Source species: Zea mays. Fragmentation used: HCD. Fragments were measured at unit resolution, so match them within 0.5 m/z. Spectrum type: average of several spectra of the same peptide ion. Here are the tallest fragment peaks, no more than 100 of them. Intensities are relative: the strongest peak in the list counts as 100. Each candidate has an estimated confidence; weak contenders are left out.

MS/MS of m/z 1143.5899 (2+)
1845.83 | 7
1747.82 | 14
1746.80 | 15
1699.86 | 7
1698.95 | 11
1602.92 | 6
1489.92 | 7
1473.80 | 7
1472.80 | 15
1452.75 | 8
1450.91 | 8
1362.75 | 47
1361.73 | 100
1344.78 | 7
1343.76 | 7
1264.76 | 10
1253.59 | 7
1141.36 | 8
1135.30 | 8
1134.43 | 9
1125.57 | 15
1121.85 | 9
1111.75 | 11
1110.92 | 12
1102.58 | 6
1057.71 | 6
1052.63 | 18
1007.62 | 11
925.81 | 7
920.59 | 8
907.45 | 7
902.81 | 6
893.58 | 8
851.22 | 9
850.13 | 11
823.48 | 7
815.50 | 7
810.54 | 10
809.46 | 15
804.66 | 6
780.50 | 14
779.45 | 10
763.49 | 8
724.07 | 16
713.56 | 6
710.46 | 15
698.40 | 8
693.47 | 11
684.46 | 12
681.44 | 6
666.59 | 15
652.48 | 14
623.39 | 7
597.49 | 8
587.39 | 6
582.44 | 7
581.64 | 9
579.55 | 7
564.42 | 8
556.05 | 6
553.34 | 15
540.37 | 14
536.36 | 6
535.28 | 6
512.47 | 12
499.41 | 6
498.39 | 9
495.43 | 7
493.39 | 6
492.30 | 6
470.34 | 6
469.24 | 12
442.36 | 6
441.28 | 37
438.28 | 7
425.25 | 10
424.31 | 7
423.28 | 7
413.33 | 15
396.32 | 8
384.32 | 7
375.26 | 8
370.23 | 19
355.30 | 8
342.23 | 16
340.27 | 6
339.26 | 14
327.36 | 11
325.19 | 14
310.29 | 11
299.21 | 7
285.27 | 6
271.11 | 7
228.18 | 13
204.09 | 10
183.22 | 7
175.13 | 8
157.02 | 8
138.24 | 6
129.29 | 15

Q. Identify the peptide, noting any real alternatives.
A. GVAAAAVGSLQPGAENLQVQDYK
Confidence: almost certain, 99%

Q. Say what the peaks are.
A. y2 (310.29) | y3 (425.25) | y4 (553.34) | y5 (652.48) | y6 (780.50) | y7 (893.58) | y8 (1007.62) | y11 (1264.76) | y12 (1361.73) | y12^2+ (681.44) | y14 (1602.92) | y16 (1746.80) | b2 (157.02) | b3 (228.18) | b4 (299.21) | b5 (370.23) | b6 (441.28) | b7 (540.37) | b8 (597.49) | b9 (684.46) | y4-H2O (535.28) | y6-NH3 (763.49) | y12-H2O (1343.76) | y12-NH3 (1344.78) | y13-NH3 (1472.80) | b6-H2O (423.28) | b6-NH3 (424.31) | b10-H2O (779.45) | b11-H2O (907.45) | a5 (342.23) | a6 (413.33) | a7 (512.47) | a2 or y1-H2O (129.29) | b6 M+1 (442.36) | y12 M+1 (1362.75) | y13-NH3 M+1 (1473.80) | y16 M+1 (1747.82)